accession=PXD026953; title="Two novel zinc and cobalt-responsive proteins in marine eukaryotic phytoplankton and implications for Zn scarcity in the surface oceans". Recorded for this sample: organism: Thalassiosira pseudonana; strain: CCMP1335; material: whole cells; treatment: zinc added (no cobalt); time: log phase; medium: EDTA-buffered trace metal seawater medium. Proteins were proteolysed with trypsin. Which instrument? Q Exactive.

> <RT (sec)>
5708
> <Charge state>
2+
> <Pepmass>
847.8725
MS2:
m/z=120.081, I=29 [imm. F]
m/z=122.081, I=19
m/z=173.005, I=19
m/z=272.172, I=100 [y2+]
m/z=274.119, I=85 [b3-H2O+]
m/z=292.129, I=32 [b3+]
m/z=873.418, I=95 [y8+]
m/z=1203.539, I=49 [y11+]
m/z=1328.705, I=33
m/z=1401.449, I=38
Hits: {"GSFAETNDGGATWEPR": 0.90}
Modified residues: none | Molecular formula: C72H103N21O27 | Theoretical neutral mass: 1693.7332 Da | Explained intensity: 78% | Backbone bonds with an ion: 4 of 15 | Precursor neutral mass: 1693.730 Da | Order taken from the database: G1-F3, A4-E5, T6-D8, G9-E14, P15-R16